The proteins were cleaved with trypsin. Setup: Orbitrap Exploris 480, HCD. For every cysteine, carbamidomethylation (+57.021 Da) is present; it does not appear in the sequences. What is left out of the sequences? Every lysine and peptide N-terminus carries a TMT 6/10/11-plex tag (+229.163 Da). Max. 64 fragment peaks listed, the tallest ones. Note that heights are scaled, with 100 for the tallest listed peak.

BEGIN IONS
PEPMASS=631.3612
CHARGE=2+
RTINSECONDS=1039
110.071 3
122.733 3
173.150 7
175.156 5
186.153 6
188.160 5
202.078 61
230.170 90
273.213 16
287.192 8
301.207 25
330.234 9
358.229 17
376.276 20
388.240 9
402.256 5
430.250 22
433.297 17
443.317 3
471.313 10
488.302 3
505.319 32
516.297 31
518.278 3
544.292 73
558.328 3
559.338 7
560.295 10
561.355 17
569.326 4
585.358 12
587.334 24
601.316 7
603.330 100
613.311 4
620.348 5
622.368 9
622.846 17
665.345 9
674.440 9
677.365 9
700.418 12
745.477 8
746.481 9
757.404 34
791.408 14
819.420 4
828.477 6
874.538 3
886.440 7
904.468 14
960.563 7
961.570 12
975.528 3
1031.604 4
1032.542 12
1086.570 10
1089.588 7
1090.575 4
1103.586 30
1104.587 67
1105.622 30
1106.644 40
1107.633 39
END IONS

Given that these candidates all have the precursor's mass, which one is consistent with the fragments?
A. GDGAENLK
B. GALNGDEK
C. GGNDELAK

GALNGDEK, labeled B.

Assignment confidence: 0.99
Fragment assignments: 230.17 (whole tag); 287.19 (b1); 330.23 (a2); 358.23 (b2); 376.28 (y1); 443.32 (a3); 471.31 (b3); 505.32 (y2); 585.36 (b4); 620.35 (y3); 622.85 (p-NH3(2+)); 677.37 (y4); 757.40 (b6); 791.41 (y5); 886.44 (b7); 975.53 (y7)